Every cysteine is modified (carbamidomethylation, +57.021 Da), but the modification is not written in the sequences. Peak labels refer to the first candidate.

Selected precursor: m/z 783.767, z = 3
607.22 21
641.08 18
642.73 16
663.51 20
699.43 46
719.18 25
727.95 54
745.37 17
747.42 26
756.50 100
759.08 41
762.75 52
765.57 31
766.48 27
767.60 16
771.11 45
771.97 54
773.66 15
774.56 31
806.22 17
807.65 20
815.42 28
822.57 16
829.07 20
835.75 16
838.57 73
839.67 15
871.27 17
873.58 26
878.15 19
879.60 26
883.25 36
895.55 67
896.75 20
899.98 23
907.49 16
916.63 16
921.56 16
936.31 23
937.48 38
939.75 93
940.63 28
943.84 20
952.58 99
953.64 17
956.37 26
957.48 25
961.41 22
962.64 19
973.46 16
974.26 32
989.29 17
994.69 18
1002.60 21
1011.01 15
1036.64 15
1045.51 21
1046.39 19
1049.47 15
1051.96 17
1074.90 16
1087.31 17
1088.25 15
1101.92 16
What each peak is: 838.57 is y8, 895.55 is y9 +G, 952.58 is y10 +G, 699.43 is b13^2, 727.95 is b14^2 +G, 756.50 is b15^2 +G, 939.75 is b19^2, 1045.51 is b21^2 +LV, 839.67 is y8 13C, 896.75 is y9 13C, 953.64 is y10 13C
Best hit: GDNDILHYVVSALGGPPTALVIK, probability 90%
Elemental formula: C107H173N27O32; Matched intensity: 33%; Backbone bonds with an ion: 5 of 22; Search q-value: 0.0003; Neutral mass: 2348.279 Da

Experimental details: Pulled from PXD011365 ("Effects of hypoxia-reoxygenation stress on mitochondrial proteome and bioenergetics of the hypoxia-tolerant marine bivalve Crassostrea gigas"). Organism: Magallana gigas. Sample details: material: gill mitochondria; extract: phosphoprotein-enriched mitochondrial proteins. Proteolytic enzyme: trypsin. Fragment tolerance: 0.5 m/z.